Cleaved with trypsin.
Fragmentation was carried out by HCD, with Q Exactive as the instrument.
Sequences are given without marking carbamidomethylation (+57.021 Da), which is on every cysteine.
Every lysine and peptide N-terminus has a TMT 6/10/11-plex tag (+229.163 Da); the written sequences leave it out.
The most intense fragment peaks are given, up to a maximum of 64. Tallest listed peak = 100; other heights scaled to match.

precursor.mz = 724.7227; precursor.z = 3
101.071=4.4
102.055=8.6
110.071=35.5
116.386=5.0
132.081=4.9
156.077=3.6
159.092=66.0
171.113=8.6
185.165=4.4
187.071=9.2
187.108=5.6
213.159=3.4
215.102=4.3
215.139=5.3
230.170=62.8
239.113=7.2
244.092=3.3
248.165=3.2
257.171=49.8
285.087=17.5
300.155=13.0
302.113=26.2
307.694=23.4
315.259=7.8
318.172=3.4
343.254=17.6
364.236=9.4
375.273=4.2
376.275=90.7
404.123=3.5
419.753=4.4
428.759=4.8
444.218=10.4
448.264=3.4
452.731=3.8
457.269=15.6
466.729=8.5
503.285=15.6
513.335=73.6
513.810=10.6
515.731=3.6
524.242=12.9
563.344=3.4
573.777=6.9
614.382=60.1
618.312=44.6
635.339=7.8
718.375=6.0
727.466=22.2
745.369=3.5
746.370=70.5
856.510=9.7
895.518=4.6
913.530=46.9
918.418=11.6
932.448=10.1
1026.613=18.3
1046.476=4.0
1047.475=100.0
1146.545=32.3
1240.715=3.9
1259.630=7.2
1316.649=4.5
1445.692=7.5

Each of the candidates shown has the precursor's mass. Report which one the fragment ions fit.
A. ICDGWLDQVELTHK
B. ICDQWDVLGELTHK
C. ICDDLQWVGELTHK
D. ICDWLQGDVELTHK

B; ICDQWDVLGELTHK.

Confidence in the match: very strong, 99%
Ions assigned:
- b6, 1047.475
- y1, 376.275
- y2, 513.335
- b4, 746.370
- W immonium, 159.092
- whole tag, 230.170
- y3, 614.382
- y2++, 257.171
- y6, 913.530
- b3, 618.312
- H immonium, 110.071
- b7, 1146.545
- internal WD, 302.113
- y3++, 307.694
- y4, 727.466
- y7, 1026.613
- b1, 343.254
- b2, 503.285
- y6++, 457.269
- internal LGE, 300.155
- y7++, 513.810
- b5, 932.448
- y5, 856.510
- y4++, 364.236
- internal GE, 187.071
- E immonium, 102.055
- internal LG, 171.113
- a1, 315.259
- b10, 1445.692
- b8, 1259.630
- internal TH, 239.113
- a4, 718.375
- internal DV-CO, 187.108
- internal LT, 215.139
- y5++, 428.759
- y6-H2O, 895.518
- b9, 1316.649
- y5-H2O++, 419.753
- Q immonium, 101.071
- internal VL-CO, 185.165
- internal DV, 215.102
- y9, 1240.715
- internal CDQ, 404.123
- internal VL, 213.159
- y6-H2O++, 448.264
- y8++, 563.344
- internal DQ, 244.092